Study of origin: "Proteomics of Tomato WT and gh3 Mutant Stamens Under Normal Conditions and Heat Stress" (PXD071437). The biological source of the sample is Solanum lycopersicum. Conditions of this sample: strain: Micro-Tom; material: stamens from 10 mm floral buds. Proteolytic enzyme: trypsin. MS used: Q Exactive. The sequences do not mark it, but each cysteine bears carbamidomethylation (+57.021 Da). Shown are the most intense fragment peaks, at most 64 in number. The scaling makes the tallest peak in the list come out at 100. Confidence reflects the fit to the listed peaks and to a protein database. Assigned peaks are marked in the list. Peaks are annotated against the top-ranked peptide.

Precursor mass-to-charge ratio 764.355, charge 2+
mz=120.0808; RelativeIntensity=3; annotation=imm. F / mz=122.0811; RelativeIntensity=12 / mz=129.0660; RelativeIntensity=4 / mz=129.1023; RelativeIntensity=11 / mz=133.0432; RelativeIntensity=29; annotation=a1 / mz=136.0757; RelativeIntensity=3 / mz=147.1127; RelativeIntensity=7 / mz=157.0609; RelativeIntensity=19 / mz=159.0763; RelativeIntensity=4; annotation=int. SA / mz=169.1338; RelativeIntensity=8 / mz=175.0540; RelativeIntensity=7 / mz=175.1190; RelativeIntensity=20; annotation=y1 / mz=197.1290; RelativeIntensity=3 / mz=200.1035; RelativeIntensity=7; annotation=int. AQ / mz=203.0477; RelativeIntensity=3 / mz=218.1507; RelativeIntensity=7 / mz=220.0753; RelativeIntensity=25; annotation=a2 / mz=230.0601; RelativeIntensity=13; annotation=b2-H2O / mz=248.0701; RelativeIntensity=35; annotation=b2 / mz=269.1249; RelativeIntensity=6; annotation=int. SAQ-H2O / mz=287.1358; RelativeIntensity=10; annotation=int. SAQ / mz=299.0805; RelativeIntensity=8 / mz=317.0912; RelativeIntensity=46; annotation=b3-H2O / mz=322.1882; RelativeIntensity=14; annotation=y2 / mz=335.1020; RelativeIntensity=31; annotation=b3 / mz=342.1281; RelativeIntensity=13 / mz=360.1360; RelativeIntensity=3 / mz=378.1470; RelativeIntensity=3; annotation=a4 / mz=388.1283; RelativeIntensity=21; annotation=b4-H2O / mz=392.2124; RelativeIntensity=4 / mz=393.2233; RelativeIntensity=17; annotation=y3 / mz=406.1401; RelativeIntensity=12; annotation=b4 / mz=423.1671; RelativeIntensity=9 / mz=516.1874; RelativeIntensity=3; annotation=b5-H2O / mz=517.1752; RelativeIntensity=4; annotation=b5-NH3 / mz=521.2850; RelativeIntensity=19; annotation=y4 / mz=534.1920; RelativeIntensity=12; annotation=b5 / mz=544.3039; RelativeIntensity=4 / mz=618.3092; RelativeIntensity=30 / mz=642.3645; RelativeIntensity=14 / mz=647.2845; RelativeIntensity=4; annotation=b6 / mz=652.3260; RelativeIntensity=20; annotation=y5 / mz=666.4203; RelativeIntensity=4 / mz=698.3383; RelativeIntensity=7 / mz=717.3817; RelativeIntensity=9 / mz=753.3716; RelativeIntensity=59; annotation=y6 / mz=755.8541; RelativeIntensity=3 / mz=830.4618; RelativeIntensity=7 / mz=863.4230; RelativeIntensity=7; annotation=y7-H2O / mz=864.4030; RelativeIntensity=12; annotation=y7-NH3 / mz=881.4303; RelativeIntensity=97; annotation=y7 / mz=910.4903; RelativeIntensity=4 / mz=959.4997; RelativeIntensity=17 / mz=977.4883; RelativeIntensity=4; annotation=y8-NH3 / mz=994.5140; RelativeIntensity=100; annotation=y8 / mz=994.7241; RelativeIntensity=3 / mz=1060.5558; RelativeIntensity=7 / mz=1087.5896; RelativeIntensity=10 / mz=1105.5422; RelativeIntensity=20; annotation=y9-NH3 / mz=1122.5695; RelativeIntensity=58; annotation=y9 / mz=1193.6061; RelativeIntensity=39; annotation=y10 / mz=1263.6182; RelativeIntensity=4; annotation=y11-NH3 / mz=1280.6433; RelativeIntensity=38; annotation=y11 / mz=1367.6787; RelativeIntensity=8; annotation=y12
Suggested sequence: CSSAQLQTMQAFR
Confidence in the match: 99%
Competing matches: none found
Modifications: only the fixed ones
Elemental formula: C62H102N20O21S2
Intensity explained: 77%
Bonds covered: 12 of 12
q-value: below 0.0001
Protein match: Pectin acetylesterase (A0A3Q7HJU0)
Species: Solanum lycopersicum
Precursor neutral mass: 1526.695 Da